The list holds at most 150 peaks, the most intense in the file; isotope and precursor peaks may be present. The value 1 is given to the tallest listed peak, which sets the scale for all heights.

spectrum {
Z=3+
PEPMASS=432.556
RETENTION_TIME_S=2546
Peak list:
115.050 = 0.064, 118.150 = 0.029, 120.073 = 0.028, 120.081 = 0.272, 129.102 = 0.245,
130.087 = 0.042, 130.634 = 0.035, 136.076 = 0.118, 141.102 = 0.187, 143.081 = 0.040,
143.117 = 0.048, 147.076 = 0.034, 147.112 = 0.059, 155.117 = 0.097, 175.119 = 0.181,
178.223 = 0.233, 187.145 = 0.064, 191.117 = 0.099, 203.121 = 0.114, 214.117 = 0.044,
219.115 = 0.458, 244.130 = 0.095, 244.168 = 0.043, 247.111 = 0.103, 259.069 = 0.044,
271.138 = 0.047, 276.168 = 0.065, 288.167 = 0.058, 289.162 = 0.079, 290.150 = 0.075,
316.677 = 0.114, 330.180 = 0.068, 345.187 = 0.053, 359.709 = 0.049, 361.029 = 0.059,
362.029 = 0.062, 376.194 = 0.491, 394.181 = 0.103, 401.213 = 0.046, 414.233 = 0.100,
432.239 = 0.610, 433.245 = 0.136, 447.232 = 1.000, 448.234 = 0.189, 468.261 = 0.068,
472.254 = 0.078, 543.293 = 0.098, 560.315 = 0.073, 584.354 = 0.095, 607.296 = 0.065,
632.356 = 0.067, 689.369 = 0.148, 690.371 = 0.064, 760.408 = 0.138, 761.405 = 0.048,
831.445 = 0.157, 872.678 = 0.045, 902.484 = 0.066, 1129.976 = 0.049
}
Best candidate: M[Oxidation]VFAAAK[GG]ASNR
Confidence: very strong
Chemical formula: C54H90N18O17S
Monoisotopic mass: 1294.6452 Da
Intensity explained: 55%
Bond coverage: 9 of 10
From protein: E3 ubiquitin-protein ligase RNF213 (RNF213, Q63HN8)
Precursor neutral mass: 1294.646 Da
Annotated peaks:
  447.23 y4
  376.19 y3
  219.12 a2
  120.08 immonium F
  448.23 y4 13C
  175.12 y1
  831.45 y7
  689.37 y5
  760.41 y6
  394.18 b3
  247.11 b2
  543.29 b6-CH4SO
  289.16 y2
  472.25 b5-CH4SO
  290.15 internal FAA
  330.18 b3-CH4SO
  902.48 y8
  607.30 b6
  690.37 y5 13C
  345.19 y5²⁺
  761.41 y6 13C
  401.21 internal K[GG]AS
  214.12 internal AAA
  143.08 internal AA

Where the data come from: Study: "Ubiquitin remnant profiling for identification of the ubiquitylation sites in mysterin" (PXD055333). Source species: Homo sapiens. Experimental condition: strain: HEK293T; material: cells; genotype: mysterin wild type overexpression; extract: K-ε-GG ubiquitin remnant peptide enrichment. The proteins underwent trypsin digestion. The instrument in this experiment was Orbitrap Fusion Lumos; ions were fragmented by HCD.